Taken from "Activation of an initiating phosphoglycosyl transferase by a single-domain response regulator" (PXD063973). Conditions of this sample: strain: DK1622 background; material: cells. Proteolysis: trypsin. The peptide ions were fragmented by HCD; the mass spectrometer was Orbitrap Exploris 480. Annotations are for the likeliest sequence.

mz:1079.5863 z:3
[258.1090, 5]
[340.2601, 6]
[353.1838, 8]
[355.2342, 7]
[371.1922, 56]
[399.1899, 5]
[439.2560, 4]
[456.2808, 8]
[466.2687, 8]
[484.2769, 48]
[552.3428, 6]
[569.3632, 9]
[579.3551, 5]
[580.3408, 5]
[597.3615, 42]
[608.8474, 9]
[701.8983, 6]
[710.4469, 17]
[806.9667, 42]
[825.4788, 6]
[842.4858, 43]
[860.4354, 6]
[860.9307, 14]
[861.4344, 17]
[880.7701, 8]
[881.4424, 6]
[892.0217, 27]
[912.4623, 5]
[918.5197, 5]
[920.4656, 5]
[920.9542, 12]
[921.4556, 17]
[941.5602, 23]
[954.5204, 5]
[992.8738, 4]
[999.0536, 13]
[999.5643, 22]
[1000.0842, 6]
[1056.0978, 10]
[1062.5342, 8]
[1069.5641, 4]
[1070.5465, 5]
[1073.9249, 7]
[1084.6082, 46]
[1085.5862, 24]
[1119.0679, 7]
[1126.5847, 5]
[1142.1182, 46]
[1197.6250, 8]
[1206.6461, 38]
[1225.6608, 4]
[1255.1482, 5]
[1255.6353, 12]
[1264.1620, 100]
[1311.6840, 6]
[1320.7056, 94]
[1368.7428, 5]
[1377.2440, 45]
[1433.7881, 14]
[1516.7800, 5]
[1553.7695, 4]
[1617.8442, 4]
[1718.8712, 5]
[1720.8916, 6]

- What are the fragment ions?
  m/z 918.5197: y10
m/z 608.8474: y13++
m/z 701.8983: y15++
m/z 806.9667: y17++
m/z 842.4858: y18++
m/z 892.0217: y19++
m/z 941.5602: y20++
m/z 999.0536: y21++
m/z 1056.0978: y22++
m/z 1084.6082: y23++
m/z 1142.1182: y24++
m/z 1206.6461: y25++
m/z 1264.1620: y26++
m/z 1320.7056: y27++
m/z 1377.2440: y28++
m/z 1433.7881: y29++
m/z 371.1922: b3
m/z 484.2769: b4
m/z 597.3615: b5
m/z 710.4469: b6
m/z 825.4788: b7
m/z 954.5204: b8
m/z 1126.5847: b10
m/z 1553.7695: b14
m/z 1197.6250: y25-H2O++
m/z 1255.1482: y26-H2O++
m/z 1255.6353: y26-NH3++
m/z 1311.6840: y27-H2O++
m/z 1368.7428: y28-NH3++
m/z 353.1838: b3-H2O
m/z 466.2687: b4-H2O
m/z 579.3551: b5-H2O
m/z 580.3408: b5-NH3
m/z 456.2808: a4
m/z 1073.9249: p-NH3+++
m/z 258.1090: EQ internal
m/z 340.2601: LLL internal
m/z 355.2342: QLL internal

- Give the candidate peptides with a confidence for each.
  IEQLLLDEDGNDVVAPLSVAARPAAPAPAAPR
P(correct): 90%